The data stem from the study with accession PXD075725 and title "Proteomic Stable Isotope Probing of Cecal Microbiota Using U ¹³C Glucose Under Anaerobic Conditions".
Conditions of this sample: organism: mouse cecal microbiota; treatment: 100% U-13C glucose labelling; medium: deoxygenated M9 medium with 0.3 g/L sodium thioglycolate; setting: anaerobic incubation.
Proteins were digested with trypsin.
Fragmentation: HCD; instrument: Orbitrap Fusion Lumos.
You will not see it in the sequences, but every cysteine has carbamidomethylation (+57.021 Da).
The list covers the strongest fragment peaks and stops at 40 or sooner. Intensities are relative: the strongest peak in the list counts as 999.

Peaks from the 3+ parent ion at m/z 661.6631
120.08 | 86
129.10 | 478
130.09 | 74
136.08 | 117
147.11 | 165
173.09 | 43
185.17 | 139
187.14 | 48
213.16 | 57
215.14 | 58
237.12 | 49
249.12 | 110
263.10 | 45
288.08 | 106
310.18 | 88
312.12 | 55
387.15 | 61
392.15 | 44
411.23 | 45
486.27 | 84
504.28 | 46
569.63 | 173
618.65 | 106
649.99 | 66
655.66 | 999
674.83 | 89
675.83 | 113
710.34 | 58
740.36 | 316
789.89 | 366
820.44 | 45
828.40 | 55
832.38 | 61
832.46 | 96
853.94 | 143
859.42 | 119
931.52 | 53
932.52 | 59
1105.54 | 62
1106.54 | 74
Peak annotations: 147.11 (y1 +K) | 310.18 (y2 +Y) | 411.23 (y3 +T) | 675.83 (y11^2) | 740.36 (y12^2 +E) | 789.89 (y13^2 +V) | 853.94 (y14^2 +K) | 569.63 (y14^3) | 618.65 (y15^3 +F) | 504.28 (b4) | 129.10 (y1-H2O) | 130.09 (y1-NH3) | 486.27 (b4-H2O) | 828.40 (b14-H2O^2) | 249.12 (a2) | 655.66 (p-H2O^3) | 120.08 (imm F) | 136.08 (imm Y)
Assignment: EFKVECNQGRPQVTYK (90%)
Elemental formula: C86H135N25O27S | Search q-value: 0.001 | Stretches of unproven order: C6-V13